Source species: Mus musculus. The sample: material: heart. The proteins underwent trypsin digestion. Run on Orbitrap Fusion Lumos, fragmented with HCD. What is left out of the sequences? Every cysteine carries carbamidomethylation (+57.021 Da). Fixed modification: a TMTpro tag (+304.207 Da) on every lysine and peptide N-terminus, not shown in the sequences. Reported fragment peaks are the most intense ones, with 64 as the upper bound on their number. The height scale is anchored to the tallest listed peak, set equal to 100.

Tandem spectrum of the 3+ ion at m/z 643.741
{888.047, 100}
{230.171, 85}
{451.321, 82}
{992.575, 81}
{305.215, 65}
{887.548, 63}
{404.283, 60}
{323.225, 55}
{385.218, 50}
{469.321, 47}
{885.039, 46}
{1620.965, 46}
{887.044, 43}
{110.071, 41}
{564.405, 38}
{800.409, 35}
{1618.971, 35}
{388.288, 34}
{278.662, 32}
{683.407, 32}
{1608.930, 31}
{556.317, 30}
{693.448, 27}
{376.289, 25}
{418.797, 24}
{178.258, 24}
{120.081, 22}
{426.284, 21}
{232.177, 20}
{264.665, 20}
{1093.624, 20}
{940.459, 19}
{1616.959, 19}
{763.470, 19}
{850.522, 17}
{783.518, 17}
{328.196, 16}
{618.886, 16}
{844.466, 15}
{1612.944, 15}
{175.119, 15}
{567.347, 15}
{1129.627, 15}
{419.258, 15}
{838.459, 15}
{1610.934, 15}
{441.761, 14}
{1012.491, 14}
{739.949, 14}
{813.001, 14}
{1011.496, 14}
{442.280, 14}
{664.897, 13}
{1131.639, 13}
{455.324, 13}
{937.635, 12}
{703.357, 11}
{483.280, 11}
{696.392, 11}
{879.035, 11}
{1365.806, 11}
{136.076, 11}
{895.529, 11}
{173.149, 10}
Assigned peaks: y1 +K 451.32, y2 +L 564.41, y6 992.58, y7 +T 1093.62, y8^2 +K 763.47, b1 +V 404.28, b2^2 +K 418.80, b3 +T 937.64, b3^2 469.32, b7 1365.81, b7^2 683.41, b8^2 +L 739.95, a1 376.29, intact tag 305.22
Top candidate: VKTEIDALK
Reliability: more likely than not